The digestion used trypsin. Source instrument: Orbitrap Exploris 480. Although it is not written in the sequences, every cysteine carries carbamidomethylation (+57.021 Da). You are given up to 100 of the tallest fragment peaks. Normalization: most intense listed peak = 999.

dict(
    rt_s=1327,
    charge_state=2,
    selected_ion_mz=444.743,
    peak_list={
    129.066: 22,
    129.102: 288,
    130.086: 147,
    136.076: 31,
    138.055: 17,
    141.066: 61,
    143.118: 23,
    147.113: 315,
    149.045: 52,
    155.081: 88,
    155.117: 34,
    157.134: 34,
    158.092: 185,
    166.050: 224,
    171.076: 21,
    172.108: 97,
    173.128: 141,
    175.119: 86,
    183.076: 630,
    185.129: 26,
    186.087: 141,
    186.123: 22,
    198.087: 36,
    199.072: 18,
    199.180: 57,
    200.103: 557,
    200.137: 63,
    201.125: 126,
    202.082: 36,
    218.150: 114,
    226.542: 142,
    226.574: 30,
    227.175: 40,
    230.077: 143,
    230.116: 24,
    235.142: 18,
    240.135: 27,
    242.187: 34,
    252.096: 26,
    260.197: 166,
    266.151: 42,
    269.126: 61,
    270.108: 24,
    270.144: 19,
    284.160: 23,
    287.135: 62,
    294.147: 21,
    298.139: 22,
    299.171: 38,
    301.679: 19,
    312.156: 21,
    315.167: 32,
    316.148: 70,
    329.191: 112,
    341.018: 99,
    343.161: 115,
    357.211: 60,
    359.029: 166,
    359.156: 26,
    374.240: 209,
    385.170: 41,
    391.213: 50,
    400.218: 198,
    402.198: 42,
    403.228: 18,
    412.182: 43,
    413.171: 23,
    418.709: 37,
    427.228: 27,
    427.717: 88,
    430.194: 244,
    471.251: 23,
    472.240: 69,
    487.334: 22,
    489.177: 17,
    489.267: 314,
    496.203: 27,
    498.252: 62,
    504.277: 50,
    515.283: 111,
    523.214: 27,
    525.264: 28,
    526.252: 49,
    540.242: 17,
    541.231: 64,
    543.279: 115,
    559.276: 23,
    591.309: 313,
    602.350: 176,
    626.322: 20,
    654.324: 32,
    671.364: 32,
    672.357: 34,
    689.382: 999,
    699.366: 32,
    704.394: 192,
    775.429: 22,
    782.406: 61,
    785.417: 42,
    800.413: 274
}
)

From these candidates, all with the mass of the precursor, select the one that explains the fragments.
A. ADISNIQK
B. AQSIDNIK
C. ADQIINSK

B - AQSIDNIK. The b and y ion matches total 1 for A, 10 for B and 1 for C.

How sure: 99%
Annotation:
147.113	y(1) +K
260.197	y(2) +I
374.240	y(3) +N
489.267	y(4) +D
602.350	y(5) +I
301.679	y(5)++
689.382	y(6) +S
200.103	b(2) +AQ
287.135	b(3) +S
400.218	b(4) +I
129.102	y(1)-H2O
130.086	y(1)-NH3
242.187	y(2)-H2O
357.211	y(3)-NH3
471.251	y(4)-H2O
472.240	y(4)-NH3
672.357	y(6)-NH3
800.413	y(7)-NH3
183.076	b(2)-NH3
269.126	b(3)-H2O
270.108	b(3)-NH3
172.108	a(2)
173.128	internal-SI-CO
201.125	internal-SI
202.082	internal-DN-CO
230.077	internal-DN
298.139	internal-SID-H2O
316.148	internal-SID
343.161	internal-IDN
430.194	internal-SIDN
Further peaks fit a co-eluting peptide: NAISTVER/2 at m/z 445.24, with y(1) 175.119, b(2) 186.087, b(3) 299.171, y(3) 403.228, y(4) 504.277, y(5) 591.309, y(6) 704.394, y(7) 775.429